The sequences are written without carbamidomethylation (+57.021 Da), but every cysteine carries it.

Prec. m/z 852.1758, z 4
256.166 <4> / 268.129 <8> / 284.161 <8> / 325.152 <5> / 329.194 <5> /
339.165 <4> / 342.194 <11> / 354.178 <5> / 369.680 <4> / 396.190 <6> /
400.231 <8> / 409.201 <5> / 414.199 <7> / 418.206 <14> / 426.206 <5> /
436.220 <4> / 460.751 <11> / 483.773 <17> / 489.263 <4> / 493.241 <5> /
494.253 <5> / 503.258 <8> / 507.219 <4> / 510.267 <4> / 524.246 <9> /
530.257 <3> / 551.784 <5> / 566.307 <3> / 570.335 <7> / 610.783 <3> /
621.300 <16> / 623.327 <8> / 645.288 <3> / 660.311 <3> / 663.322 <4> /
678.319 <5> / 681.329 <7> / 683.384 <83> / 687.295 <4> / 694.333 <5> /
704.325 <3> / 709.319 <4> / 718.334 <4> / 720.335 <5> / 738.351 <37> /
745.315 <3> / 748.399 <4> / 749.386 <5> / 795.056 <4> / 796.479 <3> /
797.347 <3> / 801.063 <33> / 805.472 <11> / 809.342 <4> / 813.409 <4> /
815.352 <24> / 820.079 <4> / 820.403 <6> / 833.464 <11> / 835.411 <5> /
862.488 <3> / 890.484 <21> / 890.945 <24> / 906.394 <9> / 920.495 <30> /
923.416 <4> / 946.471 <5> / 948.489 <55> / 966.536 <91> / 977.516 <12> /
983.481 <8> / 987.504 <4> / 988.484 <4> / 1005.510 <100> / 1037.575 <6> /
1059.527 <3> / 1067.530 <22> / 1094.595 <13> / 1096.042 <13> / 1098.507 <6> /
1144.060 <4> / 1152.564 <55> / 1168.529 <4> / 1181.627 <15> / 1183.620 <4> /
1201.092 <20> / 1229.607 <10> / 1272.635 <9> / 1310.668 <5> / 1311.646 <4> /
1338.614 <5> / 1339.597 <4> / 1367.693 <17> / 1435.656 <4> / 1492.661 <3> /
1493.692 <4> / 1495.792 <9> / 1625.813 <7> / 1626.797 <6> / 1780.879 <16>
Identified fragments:
268.13  int(GPP(+15.99))
284.16  int(P(+15.99)GL)
325.15  int(GPP(+15.99)G)
329.19  y3
339.17  int(P(+15.99)GPA)
342.19  y7^2
354.18  int(PAGQ)
369.68  b8^2
396.19  int(P(+15.99)GPAG)
400.23  y4
409.20  b9-18^2
414.20  int(P(+15.99)GDK)
418.21  b9^2
426.21  b4
436.22  int(PP(+15.99)GPA)
483.77  y10^2
493.24  int(PP(+15.99)GPAG)
494.25  b11-18^2
503.26  b11^2
524.25  int(P(+15.99)GPAGQ)
551.78  b12^2
566.31  int(PRGPTG)
570.34  y6
663.32  b7-18
681.33  b7
683.38  y7
720.34  b8-18
738.35  b8
748.40  y16^2
749.39  b17^2
801.06  y26^3
813.41  b18^2
820.08  y27^3
835.41  b9
890.95  y19^2
920.50  a10
946.47  y20-17^2
948.49  b10
966.54  y10
977.52  a11
983.48  y21^2
987.50  b11-18
988.48  b11-17
1005.51  b11
1037.58  y11
1067.53  y23^2
1094.60  y12
1096.04  y24^2
1144.06  y25-17^2
1152.56  y25^2
1181.63  y13
1201.09  y26^2
1229.61  y27^2
1272.64  b14
1310.67  y14
1367.69  y15
1495.79  y16
1625.81  b18
1780.88  y19
Potential peptides:
* DGPRGPTGPIGPP(+15.99)GPAGQP(+15.99)GDKGESGAP(+15.99)GLP(+15.99)GIAGPR, probability 75%
Measured neutral mass: 3404.674 Da

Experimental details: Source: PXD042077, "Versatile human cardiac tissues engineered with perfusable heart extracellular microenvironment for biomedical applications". The sample comes from Sus scrofa domesticus. Recorded for this sample: material: decellularized heart extracellular matrix hydrogel. The digest was prepared with trypsin. The measurements used Q Exactive HF as the mass spectrometer and HCD for fragmentation.